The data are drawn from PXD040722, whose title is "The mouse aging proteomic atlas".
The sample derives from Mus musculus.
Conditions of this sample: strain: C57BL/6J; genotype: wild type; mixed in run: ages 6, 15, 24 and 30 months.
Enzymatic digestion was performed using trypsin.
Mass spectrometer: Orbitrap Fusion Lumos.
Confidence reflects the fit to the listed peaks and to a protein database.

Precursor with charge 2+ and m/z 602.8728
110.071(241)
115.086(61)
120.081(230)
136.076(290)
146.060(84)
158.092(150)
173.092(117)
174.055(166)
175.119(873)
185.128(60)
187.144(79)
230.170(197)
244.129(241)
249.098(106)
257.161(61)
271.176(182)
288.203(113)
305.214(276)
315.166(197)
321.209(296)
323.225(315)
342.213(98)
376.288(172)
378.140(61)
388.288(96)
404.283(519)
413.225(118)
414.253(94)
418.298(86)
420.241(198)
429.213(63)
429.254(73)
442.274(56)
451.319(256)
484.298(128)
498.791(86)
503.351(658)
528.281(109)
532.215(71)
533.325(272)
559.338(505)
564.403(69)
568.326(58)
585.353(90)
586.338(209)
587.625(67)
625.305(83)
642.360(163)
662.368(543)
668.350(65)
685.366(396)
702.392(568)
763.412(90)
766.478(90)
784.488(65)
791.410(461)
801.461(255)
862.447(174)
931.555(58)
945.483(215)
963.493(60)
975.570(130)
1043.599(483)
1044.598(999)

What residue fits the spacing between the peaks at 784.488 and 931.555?
Delta = 147.067; match: phenylalanine (F) (residue mass 147.068).

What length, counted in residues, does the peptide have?
Residues: 8.

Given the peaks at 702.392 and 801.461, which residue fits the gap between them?
With a residue mass of 99.068, valine (V) matches the gap of 99.069.

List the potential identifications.
(+304.21)-VVPPSFVR, very high, 98%

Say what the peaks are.
175.119 -> y1+; 503.351 -> b2+; 702.392 -> y6+; 404.283 -> b1+; 685.366 -> y6-NH3+; 305.214 -> tag ion; 801.461 -> y7+; 120.081 -> imm(F); 376.288 -> a1+; 158.092 -> y1-NH3+; 528.281 -> int. PPSFV; 766.478 -> b5-H2O+; 784.488 -> b5+; 429.213 -> int. PPSF; 257.161 -> y2-NH3+; 931.555 -> b6+

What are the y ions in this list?
y1, y6 and y7.

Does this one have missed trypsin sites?
The peptide contains none.

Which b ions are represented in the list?
b1, b2, b5 and b6.

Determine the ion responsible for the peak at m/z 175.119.
The peak at m/z 175.119 comes from y1+, that is, the last residue (R), charge 1+.